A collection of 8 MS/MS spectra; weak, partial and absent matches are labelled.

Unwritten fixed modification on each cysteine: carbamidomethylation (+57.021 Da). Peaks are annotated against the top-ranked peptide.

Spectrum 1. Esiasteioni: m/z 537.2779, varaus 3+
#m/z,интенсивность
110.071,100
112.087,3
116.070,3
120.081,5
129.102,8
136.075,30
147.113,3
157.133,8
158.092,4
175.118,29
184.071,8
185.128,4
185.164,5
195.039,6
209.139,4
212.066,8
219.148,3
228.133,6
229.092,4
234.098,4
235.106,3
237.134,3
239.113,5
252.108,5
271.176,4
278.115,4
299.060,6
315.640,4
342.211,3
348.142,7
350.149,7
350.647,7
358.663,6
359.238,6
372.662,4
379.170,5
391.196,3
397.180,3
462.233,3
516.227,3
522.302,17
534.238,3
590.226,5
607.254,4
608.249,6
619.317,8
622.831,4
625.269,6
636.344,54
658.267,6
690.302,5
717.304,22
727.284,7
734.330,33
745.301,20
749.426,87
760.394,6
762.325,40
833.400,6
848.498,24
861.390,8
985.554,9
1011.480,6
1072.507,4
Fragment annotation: none made
Plausible peptides: none found

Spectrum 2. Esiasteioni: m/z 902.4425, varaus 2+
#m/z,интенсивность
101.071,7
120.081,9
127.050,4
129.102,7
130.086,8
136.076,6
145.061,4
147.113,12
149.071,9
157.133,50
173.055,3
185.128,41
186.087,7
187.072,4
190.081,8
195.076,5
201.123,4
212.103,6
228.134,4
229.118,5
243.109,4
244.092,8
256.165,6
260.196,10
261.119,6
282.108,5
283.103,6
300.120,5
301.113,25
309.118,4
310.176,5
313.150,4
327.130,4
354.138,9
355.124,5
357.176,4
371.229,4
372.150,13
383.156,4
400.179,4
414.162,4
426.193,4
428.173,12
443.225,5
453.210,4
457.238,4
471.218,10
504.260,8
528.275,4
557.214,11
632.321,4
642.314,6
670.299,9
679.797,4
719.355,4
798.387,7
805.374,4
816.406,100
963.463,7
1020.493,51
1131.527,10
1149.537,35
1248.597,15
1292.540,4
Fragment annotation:
  147.113 y1
  260.196 y2
  504.260 y4
  632.321 y5
  719.355 y6
  816.406 y7
  963.463 y8
  1020.493 y9
  1149.537 y10
  1248.597 y11
  185.128 b2
  256.165 b3
  129.102 y1-H2O
  130.086 y1-NH3
  371.229 y3-H2O
  798.387 y7-H2O
  1131.527 y10-H2O
  157.133 a2
  145.061 N[Deamidated]G-CO internal
  173.055 N[Deamidated]G internal
  186.087 GQ internal
  187.072 AN[Deamidated] internal
  201.123 VE-CO internal
  228.134 QV internal
  229.118 VE internal
  244.092 QD internal
  301.113 N[Deamidated]GQ internal
  313.150 PSQ internal
  357.176 QVE internal
  372.150 AN[Deamidated]GQ internal
  400.179 N[Deamidated]GQV internal
  428.173 PSQD internal
  557.214 PSQDE internal
  670.299 PSQDEL internal
  101.071 immonium Q
  120.081 immonium F
Plausible peptides:
1. AIAN[Deamidated]GQVEGFPSQDELK, probability 0.90
2. AIANGQ[Deamidated]VEGFPSQDELK, probability 0.05
The site of the modification is ambiguous.
Chemical formula: C78H122N20O29; Bonds covered: 12 of 16; Order taken from the database: A1-I2, N4-Q6, D14-E15

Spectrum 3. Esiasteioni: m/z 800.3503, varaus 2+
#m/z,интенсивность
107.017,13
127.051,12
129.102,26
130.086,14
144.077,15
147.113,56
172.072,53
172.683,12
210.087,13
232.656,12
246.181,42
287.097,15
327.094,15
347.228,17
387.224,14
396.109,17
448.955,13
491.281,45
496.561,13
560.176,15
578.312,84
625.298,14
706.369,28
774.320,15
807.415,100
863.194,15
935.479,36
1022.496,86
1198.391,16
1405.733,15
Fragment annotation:
  147.113 y1
  246.181 y2
  347.228 y3
  491.281 y5
  578.312 y6
  706.369 y7
  807.415 y8
  935.479 y9
  1022.496 y10
  172.072 b2
  287.097 b3
  129.102 y1-H2O
  130.086 y1-NH3
  327.094 b4-NH3
  560.176 b6-H2O
  144.077 a2
Plausible peptides:
1. NGDGSM[Oxidation]SQTQSGSTVK, probability 0.99
Chemical formula: C60H102N20O29S; Bonds covered: 11 of 15; Order taken from the database: N1-G2, G4-M6, G12-S13

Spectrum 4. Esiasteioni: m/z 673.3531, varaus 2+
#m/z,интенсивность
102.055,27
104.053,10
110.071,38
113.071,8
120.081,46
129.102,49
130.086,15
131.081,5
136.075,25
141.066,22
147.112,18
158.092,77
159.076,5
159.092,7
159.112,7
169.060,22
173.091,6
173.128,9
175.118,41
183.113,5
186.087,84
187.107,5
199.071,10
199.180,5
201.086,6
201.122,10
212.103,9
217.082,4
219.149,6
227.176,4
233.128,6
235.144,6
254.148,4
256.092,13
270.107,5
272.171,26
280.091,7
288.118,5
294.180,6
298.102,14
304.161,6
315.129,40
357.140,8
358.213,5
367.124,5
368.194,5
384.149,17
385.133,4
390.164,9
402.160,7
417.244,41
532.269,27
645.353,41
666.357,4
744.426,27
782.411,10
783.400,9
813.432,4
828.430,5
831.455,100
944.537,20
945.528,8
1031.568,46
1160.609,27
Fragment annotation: none made
Plausible peptides: not identified

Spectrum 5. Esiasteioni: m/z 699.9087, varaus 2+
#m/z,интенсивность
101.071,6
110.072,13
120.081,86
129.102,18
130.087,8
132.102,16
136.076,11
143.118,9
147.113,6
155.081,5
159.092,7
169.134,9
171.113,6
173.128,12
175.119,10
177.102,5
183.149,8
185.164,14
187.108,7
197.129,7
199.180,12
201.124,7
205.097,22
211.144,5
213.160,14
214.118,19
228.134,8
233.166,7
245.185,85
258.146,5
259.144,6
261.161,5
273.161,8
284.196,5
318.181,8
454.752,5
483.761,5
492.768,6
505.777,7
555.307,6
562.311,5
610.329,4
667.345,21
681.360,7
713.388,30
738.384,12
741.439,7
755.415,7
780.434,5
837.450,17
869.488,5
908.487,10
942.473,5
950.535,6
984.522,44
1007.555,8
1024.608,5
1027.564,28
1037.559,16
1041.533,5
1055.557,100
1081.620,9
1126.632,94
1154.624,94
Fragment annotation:
  132.102 y1
  245.185 y2
  1024.608 y9
  1081.620 y10
  205.097 b2
  318.181 b3
  741.439 b7
  869.488 b8
  984.522 b9
  492.768 b9++
  1055.557 b10
  1154.624 b11
  483.761 b9-H2O++
  1037.559 b10-H2O
  177.102 a2
  1027.564 a10
  1126.632 a11
  143.118 GL-CO internal
  155.081 GP internal
  171.113 GL internal
  183.149 PL-CO internal
  185.164 VL-CO internal
  211.144 PL internal
  213.160 VL internal
  228.134 GLG internal
  284.196 AVL internal
  610.329 PLRQD internal
  101.071 immonium Q
  120.081 immonium F
Plausible peptides:
1. FGLGPLRQDAVLL, probability 0.99
Chemical formula: C65H107N17O17; Bonds covered: 9 of 12; Order taken from the database: F1-G2, P5-R7

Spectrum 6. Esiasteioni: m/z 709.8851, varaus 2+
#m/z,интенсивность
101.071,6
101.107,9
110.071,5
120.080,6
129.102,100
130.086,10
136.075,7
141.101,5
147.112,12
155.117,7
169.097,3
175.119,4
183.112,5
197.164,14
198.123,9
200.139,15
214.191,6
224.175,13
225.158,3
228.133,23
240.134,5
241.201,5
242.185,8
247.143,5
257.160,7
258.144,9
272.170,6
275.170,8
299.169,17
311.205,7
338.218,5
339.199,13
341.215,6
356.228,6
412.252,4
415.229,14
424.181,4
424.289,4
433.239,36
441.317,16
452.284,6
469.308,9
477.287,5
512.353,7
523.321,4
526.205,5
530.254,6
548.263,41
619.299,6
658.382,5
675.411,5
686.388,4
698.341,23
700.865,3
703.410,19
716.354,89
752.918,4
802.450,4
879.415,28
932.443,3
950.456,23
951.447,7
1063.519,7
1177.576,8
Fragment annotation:
  147.112 y1
  275.170 y2
  433.239 y4
  548.263 y5
  619.299 y6
  716.354 y7
  879.415 y8
  950.456 y9
  1177.576 y11
  242.185 b2
  356.228 b3
  469.308 b4
  703.410 b6
  129.102 y1-H2O
  130.086 y1-NH3
  257.160 y2-H2O
  258.144 y2-NH3
  415.229 y4-H2O
  530.254 y5-H2O
  698.341 y7-H2O
  932.443 y9-H2O
  224.175 b2-H2O
  225.158 b2-NH3
  338.218 b3-H2O
  339.199 b3-NH3
  452.284 b4-NH3
  523.321 b5-NH3
  686.388 b6-NH3
  101.107 a1
  214.191 a2
  441.317 a4
  675.411 a6
  141.101 PA-CO internal
  169.097 PA internal
  200.139 LN-CO internal
  228.133 LN internal
  299.169 NIA internal
  341.215 LNI internal
  412.252 LNIA internal
  101.071 immonium Q
  136.075 immonium Y
Plausible peptides:
1. KLNIAYPAN[Deamidated]GTQK, probability 0.99
Chemical formula: C63H103N17O20; Bonds covered: 10 of 12; Order taken from the database: K1-L2, G10-T11

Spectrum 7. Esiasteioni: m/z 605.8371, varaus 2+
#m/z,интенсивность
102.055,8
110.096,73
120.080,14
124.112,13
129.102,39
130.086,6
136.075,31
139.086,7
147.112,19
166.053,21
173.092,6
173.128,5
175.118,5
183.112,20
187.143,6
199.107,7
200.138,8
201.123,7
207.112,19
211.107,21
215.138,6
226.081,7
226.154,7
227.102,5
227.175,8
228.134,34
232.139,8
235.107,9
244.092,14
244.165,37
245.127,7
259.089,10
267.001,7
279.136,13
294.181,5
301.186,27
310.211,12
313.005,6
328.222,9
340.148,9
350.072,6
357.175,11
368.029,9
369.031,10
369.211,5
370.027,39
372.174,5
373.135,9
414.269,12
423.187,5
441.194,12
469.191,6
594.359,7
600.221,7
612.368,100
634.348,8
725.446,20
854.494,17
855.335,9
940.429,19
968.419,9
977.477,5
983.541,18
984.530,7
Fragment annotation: none made
Plausible peptides: not identified

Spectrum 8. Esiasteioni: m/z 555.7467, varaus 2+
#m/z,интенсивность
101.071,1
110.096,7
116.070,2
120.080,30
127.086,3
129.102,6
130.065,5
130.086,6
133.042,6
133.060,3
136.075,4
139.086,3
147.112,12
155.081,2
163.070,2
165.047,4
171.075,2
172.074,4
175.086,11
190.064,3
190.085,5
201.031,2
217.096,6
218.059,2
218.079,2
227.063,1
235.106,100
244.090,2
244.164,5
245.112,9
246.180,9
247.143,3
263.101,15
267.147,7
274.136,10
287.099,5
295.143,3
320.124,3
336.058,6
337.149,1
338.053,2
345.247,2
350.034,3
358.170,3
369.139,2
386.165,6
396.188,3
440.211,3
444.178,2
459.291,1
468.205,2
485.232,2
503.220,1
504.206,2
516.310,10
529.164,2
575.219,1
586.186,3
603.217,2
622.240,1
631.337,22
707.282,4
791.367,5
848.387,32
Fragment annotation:
  147.112 y1
  246.180 y2
  345.247 y3
  459.291 y4
  516.310 y5
  631.337 y6
  791.367 y7
  396.188 y7++
  848.387 y8
  263.101 b2
  320.124 b3
  129.102 y1-H2O
  130.086 y1-NH3
  235.106 a2
  190.064 GC-CO internal
  218.059 GC internal
  287.099 N[Deamidated]GN internal
  386.165 N[Deamidated]GNV internal
  120.080 immonium F
  133.042 immonium C(cam)
Plausible peptides:
1. DFGCN[Deamidated]GNVVK, probability 0.99
Chemical formula: C46H71N13O17S; Bonds covered: 8 of 9; Order taken from the database: D1-F2

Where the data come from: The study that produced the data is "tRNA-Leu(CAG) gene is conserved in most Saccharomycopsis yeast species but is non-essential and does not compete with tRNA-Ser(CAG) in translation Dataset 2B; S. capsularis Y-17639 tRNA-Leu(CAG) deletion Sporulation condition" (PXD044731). Biological source: Saccharomycopsis capsularis. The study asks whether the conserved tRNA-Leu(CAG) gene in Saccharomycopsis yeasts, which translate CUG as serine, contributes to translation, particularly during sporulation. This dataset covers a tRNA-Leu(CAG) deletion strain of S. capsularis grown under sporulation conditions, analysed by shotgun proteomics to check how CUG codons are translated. The sample was digested using trypsin. Tandem mass spectra were obtained on Q Exactive. Multiply charged fragments may be listed at their singly charged m/z, since the data were charge-deconvoluted.